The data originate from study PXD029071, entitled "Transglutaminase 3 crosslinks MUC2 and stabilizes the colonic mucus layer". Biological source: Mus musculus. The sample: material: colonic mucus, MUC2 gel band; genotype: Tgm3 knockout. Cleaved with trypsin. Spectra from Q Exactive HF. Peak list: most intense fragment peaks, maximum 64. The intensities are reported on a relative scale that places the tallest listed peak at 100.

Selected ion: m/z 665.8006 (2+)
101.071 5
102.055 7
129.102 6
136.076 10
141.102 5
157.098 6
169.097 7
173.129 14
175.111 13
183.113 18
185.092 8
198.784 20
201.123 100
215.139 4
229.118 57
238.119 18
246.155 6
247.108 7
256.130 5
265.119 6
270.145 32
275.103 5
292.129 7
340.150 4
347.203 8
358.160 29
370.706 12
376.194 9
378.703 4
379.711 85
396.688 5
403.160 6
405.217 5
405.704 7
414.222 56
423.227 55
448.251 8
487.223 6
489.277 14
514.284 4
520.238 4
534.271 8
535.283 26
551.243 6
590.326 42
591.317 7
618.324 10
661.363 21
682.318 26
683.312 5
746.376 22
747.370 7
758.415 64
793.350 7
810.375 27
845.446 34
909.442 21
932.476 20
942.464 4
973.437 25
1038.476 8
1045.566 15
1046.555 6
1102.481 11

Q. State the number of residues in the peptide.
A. 11 amino acid residues.

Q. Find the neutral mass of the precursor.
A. With 1.00728 as the proton mass, (m/z − 1.00728) × 2 = 1329.587 Da.

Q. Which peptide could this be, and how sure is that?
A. DLEYQM[Oxidation]STTAR, 99%

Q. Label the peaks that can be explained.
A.
| m/z | ion |
|---|---|
| 201.123 | a2 |
| 229.118 | b2 |
| 358.160 | b3 |
| 810.375 | y7 |
| 535.283 | y5 |
| 682.318 | y6 |
| 973.437 | y8 |
| 746.376 | y7-CH4SO |
| 909.442 | y8-CH4SO |
| 1102.481 | y9 |
| 136.076 | imm Y |
| 618.324 | y6-CH4SO |
| 448.251 | y4 |
| 347.203 | y3 |
| 1038.476 | y9-CH4SO |
| 102.055 | imm E |
| 793.350 | y7-NH3 |
| 246.155 | y2 |
| 487.223 | y8^2+ |
| 396.688 | y7-H2O^2+ |
| 101.071 | imm Q |
| 340.150 | b3-H2O |

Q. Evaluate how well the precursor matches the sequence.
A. The error is -0.3 ppm relative to the theoretical m/z of 665.8008.